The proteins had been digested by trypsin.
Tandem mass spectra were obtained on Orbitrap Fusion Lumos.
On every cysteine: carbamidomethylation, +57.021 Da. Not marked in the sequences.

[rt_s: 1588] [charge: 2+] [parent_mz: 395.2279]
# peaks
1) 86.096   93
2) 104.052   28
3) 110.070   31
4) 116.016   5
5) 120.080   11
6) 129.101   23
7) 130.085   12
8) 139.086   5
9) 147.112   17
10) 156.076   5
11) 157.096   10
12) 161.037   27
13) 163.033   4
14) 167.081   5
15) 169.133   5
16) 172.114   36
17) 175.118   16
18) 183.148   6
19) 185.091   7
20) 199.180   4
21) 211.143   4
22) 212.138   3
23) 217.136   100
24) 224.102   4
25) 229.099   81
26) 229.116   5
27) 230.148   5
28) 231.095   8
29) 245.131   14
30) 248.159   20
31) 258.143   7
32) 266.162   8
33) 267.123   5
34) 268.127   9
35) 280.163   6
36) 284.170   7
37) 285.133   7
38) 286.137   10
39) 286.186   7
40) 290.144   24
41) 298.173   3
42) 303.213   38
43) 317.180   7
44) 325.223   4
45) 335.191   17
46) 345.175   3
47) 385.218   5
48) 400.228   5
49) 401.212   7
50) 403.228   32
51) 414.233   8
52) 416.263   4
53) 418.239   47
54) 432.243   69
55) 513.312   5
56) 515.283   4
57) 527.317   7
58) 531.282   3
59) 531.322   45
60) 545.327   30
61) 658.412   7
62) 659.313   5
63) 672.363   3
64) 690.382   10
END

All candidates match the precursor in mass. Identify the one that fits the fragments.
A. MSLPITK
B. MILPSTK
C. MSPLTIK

B, i.e. MILPSTK. Ion matches (b and y): 3 for A, 7 for B and 2 for C.

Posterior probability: 0.99
Interpreted peaks: 147.112 y1 +K | 248.159 y2 +T | 335.191 y3 +S | 432.243 y4 +P | 545.327 y5 +L | 658.412 y6 +I | 245.131 b2 +MI | 129.101 y1-H2O | 130.085 y1-NH3 | 230.148 y2-H2O | 317.180 y3-H2O | 414.233 y4-H2O | 527.317 y5-H2O | 217.136 a2 | 157.096 PS-CO internal | 167.081 PS-H2O internal | 183.148 LP-CO internal | 185.091 PS internal | 211.143 LP internal | 268.127 PST-H2O internal | 280.163 LPS-H2O internal | 286.137 PST internal | 298.173 LPS internal | 86.096 imm. L/I | 104.052 imm. M